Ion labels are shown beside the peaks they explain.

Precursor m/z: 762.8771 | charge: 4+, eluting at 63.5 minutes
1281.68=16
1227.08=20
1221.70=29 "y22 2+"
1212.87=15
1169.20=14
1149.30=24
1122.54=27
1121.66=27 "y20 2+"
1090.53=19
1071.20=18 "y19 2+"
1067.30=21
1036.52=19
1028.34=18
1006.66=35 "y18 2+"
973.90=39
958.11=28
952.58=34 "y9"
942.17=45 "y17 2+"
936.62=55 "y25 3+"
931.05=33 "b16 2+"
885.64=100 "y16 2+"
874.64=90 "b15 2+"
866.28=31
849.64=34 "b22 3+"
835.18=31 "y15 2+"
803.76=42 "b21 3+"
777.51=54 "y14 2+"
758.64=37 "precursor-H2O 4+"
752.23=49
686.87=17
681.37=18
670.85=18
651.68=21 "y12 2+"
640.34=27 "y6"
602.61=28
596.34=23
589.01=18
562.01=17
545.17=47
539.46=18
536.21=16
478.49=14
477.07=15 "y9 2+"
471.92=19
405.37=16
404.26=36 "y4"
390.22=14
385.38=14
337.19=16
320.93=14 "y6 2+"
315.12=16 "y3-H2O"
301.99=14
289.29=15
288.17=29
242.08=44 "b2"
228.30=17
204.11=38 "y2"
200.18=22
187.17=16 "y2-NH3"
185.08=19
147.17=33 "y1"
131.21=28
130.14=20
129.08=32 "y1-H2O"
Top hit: LQVEHTVTEEITDVDLVHAQIHVAEGK with a calcium ion in place of two protons (+37.947 Da) (unlocalised)
Confidence: 0.90
Neutral mass: 3047.479 Da

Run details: Organism of origin: Xenopus laevis. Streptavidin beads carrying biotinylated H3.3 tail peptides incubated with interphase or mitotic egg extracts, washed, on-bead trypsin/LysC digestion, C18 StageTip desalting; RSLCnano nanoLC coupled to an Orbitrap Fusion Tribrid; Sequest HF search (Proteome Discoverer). The sample: material: egg extract; extract: biotinylated H3.3 N-terminal tail peptide pull-down, streptavidin beads. Protease: trypsin. These are HCD spectra. MS2 resolution: low (0.5 m/z tolerance).